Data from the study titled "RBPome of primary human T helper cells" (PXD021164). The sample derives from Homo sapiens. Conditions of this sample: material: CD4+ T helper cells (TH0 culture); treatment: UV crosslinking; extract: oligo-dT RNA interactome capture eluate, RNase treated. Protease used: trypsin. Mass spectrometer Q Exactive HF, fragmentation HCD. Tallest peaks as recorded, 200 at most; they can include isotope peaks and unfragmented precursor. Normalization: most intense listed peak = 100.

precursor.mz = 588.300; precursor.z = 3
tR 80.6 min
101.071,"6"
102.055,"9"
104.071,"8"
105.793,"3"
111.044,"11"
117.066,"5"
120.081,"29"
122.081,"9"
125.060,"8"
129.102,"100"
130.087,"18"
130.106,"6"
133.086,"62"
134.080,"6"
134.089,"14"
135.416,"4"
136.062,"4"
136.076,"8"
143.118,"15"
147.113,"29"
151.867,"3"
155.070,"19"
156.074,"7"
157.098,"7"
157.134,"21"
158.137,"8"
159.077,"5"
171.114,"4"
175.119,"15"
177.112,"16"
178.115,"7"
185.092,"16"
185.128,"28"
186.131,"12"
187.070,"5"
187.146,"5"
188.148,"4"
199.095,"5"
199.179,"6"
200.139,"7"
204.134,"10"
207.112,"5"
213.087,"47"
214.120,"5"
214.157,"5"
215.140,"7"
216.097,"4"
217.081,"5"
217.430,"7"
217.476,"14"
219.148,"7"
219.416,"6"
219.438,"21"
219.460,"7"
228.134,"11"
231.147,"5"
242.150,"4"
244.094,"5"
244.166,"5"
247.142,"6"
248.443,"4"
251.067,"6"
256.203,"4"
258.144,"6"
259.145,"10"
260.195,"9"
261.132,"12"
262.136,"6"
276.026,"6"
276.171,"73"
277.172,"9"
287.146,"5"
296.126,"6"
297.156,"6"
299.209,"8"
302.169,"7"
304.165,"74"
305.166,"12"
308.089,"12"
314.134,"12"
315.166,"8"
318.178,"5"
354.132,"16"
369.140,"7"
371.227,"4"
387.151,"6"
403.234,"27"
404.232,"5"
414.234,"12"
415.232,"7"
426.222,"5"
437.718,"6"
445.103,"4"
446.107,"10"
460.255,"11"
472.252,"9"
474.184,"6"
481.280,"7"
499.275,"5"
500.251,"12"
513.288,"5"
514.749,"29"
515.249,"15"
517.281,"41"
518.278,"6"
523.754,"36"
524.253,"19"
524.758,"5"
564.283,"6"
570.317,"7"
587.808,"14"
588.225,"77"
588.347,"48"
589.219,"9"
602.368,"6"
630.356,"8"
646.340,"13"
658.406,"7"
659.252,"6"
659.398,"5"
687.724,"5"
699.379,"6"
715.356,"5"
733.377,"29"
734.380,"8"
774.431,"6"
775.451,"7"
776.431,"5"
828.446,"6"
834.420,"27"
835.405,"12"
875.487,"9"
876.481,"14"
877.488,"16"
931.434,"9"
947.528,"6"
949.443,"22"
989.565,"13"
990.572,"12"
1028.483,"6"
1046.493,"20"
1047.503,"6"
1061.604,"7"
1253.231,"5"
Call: [+57.0215]-VFVGGLSPDTSEEQIK, 90%
Modifications: carbamidomethylation on the N-terminus
Molecular formula: C77H123N19O28
Matched intensity: 50%
Source protein: Heterogeneous nuclear ribonucleoprotein D-like (HNRNPDL, O14979)
Position in protein: 235-250
Peak identities:
mz,ion
129.102,a(1)
304.165,b(2)
276.171,a(2)
213.087,int. PD
517.281,b(5)
523.754,y(9)^2+
514.749,y(9)-H2O^2+
147.113,y(1)
120.081,immonium F
733.377,y(6)
834.420,y(7)
403.234,b(3)
949.443,y(8)
1046.493,y(9)
524.253,y(9)^2+ M+1
130.087,y(1)-NH3
185.092,int. SP
143.118,int. GL-CO
515.249,y(9)-H2O^2+ M+1
646.340,y(5)
305.166,b(2) M+1
314.134,int. PDT
228.134,int. GGL
460.255,b(4)
931.434,y(8)-H2O
277.172,a(2) M+1
102.055,immonium E
260.195,y(2)
734.380,y(6) M+1
315.166,y(5)-NH3^2+
630.356,b(6)
157.098,b(1)
219.148,int. FV-CO
369.140,int. EEQ-H2O
258.144,int. GLS
1047.503,y(9) M+1
101.071,immonium Q
602.368,a(6)
474.184,int. SEEQ
1028.483,y(9)-H2O
699.379,b(7)-H2O
247.142,int. FV
387.151,int. EEQ
130.106,a(1) M+1
296.126,int. PDT-H2O
659.252,int. PDTSEE
217.081,int. DT
524.758,y(9)^2+ M+2
214.120,int. VGG
499.275,b(5)-H2O
715.356,y(6)-H2O
242.150,int. QI
371.227,y(3)-NH3
171.114,int. GL